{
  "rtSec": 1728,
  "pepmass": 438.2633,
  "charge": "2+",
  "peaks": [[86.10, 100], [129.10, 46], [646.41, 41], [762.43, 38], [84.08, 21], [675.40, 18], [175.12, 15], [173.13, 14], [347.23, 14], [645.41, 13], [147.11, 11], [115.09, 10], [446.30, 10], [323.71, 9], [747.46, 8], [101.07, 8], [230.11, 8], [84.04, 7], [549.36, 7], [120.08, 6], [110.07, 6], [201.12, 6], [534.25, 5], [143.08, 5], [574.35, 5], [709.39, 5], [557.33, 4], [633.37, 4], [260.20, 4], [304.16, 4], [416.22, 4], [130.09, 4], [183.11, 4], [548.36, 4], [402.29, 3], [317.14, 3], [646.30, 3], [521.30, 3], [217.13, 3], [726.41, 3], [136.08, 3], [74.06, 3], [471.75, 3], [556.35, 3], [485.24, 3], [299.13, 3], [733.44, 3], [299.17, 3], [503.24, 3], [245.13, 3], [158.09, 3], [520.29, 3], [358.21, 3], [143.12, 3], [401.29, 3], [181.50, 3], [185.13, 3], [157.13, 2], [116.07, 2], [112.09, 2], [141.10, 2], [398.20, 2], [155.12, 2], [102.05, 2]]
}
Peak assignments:
74.06 → T immonium
84.04 → Q-NH3 immonium
84.08 → K-NH3 immonium
86.10 → L/I immonium
101.07 → Q immonium
129.10 → y1-H2O
130.09 → y1-NH3
147.11 → y1
173.13 → a2
183.11 → b2-H2O
201.12 → b2
230.11 → internal TQ
260.20 → y2
299.13 → internal STQ-H2O
317.14 → internal STQ
347.23 → y3
416.22 → internal STQV
446.30 → y4
556.35 → y5-H2O
557.33 → y5-NH3
574.35 → y5
675.40 → y6
762.43 → y7
Proposed peptide: ISTQVSLK, secure, 99%
PTMs: none; Elemental formula: C38H70N10O13; Calculated mass: 874.5124 Da; Error: -0.4 ppm; Share of listed intensity explained: 61%; Cleavages seen: 7 of 7; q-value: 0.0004; Source protein: Signal recognition particle 14 kDa protein (TGME49_256050, A0A125YZB6); Position in protein: 73-80; Species: Toxoplasma gondii; Residues the ladder does not order: none

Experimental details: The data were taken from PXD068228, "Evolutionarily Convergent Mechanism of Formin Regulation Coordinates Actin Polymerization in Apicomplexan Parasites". Source species: Toxoplasma gondii ME49. Bead-bound proteins boiled in reducing buffer, partly separated on 12% Bis-Tris gel, Coomassie-stained, excised, reduced, alkylated, trypsin-digested in gel; 2 h C18 nanoLC on Orbitrap Eclipse, data-dependent HCD MS2. Enzyme: trypsin. The instrument in this experiment was Orbitrap Eclipse.